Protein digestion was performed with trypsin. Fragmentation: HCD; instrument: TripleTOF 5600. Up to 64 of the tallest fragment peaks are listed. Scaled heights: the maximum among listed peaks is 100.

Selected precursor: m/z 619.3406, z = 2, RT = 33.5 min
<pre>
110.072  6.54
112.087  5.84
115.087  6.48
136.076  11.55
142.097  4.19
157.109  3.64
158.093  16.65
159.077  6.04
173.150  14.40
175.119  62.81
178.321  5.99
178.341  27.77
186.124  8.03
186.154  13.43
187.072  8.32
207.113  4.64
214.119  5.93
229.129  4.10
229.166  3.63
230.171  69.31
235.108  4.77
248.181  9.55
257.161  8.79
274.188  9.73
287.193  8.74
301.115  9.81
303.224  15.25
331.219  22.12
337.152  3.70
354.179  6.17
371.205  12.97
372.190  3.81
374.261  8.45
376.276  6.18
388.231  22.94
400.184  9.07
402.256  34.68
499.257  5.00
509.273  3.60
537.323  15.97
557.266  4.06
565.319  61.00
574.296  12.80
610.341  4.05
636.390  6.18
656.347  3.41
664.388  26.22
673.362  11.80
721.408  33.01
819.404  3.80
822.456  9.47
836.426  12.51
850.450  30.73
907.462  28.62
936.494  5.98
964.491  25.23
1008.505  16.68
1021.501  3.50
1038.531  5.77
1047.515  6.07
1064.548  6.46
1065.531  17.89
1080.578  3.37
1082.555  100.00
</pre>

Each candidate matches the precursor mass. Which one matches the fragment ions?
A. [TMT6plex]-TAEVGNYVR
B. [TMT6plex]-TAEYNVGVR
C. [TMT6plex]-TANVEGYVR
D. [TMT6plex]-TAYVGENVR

Option D.

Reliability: very strong, 99%
Matched peaks: 175.119 = y1 | 274.188 = y2 | 388.231 = y3 | 574.296 = y5 | 673.362 = y6 | 836.426 = y7 | 907.462 = y8 | 331.219 = b1 | 402.256 = b2 | 565.319 = b3 | 664.388 = b4 | 721.408 = b5 | 850.450 = b6 | 964.491 = b7 | 157.109 = y1-H2O | 158.093 = y1-NH3 | 257.161 = y2-NH3 | 371.205 = y3-NH3 | 557.266 = y5-NH3 | 819.404 = y7-NH3 | 303.224 = a1 | 374.261 = a2 | 537.323 = a3 | 636.390 = a4 | 822.456 = a6 | 936.494 = a7 | 610.341 = precursor-H2O^2+ | 159.077 = GE-CO internal | 186.124 = NV-CO internal | 187.072 = GE internal | 207.113 = AY-CO internal | 214.119 = NV internal | 235.108 = AY internal | 301.115 = GEN internal | 400.184 = VGEN internal | 112.087 = immonium R-NH3 | 136.076 = immonium Y | 230.171 = cleaved tag